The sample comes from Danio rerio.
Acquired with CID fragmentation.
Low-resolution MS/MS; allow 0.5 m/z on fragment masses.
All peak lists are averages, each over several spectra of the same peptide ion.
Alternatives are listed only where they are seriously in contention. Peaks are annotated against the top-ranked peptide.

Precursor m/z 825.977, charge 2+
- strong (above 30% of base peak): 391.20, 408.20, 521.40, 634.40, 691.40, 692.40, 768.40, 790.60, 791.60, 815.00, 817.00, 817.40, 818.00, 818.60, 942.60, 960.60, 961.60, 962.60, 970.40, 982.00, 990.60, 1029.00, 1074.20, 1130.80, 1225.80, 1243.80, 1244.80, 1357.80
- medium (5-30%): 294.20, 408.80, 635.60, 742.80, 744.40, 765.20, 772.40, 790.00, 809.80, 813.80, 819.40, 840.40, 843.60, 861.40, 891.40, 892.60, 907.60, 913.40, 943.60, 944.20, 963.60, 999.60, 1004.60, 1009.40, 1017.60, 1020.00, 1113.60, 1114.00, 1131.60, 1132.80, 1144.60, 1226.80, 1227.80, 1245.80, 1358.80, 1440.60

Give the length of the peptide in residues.
Residues: 15.

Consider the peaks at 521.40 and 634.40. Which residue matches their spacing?
Gap: 113.00 | Match: leucine or isoleucine (L/I) | Residue mass: 113.08

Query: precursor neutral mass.
1649.939 Da, i.e. (m/z − 1.00728) × 2.

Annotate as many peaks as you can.
y2+ 294.20
y3+ 408.20
y4+ 521.40
y5+ 634.40
y6+ 691.40
y7+ 790.60
y9+ 962.60
b9+ 960.60
b10+ 1017.60
b11+ 1130.80
b12+ 1243.80
b13+ 1357.80
b7-H2O+ 772.40
b9-H2O+ 942.60
b10-H2O+ 999.60
b12-H2O+ 1225.80
b8-H2O+ or y8-H2O+ 843.60
b8+ or y8+ 861.40
p-H2O++ 817.40
y5+ isotope 635.60
y6+ isotope 692.40
b9-H2O+ isotope 943.60
b9+ isotope 961.60
y9+ isotope 963.60
b12-H2O+ isotope 1226.80
b12+ isotope 1244.80
b13+ isotope 1358.80

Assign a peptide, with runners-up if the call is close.
1. LVTFVETAVGLLNFK (99%)

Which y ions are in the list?
y2, y3, y4, y5, y6, y7 and y9.

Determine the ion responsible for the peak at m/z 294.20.
The annotation at m/z 294.20 is y2+, which stands for the last 2 residues (FK), charge 1+.